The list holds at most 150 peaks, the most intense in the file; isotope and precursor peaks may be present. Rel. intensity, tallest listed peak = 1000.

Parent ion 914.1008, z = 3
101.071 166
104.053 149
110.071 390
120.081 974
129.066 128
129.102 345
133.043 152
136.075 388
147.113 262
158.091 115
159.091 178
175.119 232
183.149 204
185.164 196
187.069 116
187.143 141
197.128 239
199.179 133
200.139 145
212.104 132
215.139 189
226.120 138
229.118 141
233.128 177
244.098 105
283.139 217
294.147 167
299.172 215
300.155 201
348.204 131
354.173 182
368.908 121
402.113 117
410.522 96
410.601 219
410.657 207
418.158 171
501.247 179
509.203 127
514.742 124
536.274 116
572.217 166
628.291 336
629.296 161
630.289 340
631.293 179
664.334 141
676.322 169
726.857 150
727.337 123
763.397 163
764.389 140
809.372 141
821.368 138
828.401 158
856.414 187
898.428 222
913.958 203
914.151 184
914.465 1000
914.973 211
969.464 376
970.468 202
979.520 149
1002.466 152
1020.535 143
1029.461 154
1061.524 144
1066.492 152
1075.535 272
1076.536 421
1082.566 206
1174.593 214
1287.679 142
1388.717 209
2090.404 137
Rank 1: NAIEDNC[+57.0215]VLPGAGAFEIAAYQELM[+15.9949]K (very likely, 90%)
Molecular formula: C119H186N30O40S2; Error: -2.9 ppm; Bond coverage: 9 of 24; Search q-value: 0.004; From protein: T-complex protein 1 subunit zeta (DPMN_011215, A0A9D4N4L4); Residues whose order the peaks leave open: N1-I3, E4-L9, P10-E16, A19-Y20, E22-L23
Matched peaks:
- 147.11: y1 +K
- 294.15: y2 +M[+15.9949]
- 536.27: y4 +EL
- 664.33: y5 +Q
- 898.43: y7 +AY
- 969.46: y8 +A
- 1082.57: y9 +I
- 856.41: y16 2+
- 299.17: b3 +NAI
- 1029.46: b9
- 129.10: y1-H2O
- 763.40: y6-CH4SO
- 809.37: y6-H2O
- 158.09: a2
- 226.12: int. PGA
- 283.14: int. PGAG
- 501.25: int. PGAGAF
- 101.07: immonium Q
- 104.05: immonium M
- 120.08: immonium F
- 133.04: immonium C(cam)
- 136.08: immonium Y
- 970.47: y8 13C

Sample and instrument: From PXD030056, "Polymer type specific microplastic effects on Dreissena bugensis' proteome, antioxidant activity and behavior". The analysed material came from Dreissena rostriformis bugensis. Recorded for this sample: material: digestive gland. For digestion, trypsin was used. MS instrument: Q Exactive HF-X.